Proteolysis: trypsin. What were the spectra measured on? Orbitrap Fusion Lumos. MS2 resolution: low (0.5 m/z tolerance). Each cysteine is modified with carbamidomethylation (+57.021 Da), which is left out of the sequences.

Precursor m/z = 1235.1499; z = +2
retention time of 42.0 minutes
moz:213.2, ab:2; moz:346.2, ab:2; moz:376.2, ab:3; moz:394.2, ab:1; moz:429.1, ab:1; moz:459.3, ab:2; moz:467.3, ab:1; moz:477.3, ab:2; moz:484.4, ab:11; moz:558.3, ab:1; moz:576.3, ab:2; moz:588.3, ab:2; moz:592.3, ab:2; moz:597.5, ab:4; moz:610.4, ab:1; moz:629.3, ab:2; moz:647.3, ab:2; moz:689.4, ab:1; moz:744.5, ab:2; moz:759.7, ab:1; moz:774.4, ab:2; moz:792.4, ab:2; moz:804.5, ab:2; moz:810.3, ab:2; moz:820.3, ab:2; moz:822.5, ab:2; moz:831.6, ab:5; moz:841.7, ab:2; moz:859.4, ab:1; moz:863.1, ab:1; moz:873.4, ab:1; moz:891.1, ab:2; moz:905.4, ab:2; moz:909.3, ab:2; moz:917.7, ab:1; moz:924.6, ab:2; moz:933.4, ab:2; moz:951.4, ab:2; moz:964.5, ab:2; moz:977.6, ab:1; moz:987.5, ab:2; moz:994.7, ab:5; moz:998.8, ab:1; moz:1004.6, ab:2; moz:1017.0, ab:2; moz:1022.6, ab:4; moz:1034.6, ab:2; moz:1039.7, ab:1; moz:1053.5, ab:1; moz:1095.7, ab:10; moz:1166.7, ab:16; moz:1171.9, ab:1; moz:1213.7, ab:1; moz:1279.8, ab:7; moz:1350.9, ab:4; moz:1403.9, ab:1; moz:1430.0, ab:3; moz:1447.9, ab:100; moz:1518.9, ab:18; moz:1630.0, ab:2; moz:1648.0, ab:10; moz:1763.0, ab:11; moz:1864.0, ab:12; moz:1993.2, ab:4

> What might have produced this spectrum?
IVYTETDEAPALATYSFLPIVR
Posterior probability: 99%

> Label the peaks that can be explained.
484.4 → y4
597.5 → y5
744.5 → y6
831.6 → y7
994.7 → y8
1095.7 → y9
1166.7 → y10
1279.8 → y11
1350.9 → y12
1447.9 → y13
1518.9 → y14
1648.0 → y15
1763.0 → y16
1864.0 → y17
1993.2 → y18
213.2 → b2
376.2 → b3
477.3 → b4
822.5 → b7
1022.6 → b9
1430.0 → y13-H2O
1630.0 → y15-H2O
588.3 → b5-H2O
933.4 → b8-H2O
1004.6 → b9-H2O

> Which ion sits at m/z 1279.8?
Identity of m/z 1279.8: y11 - the last 11 residues (LATYSFLPIVR), charge 1+.

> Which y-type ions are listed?
y4, y5, y6, y7, y8, y9, y10, y11, y12, y13, y14, y15, y16, y17 and y18.

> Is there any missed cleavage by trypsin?
Zero missed sites.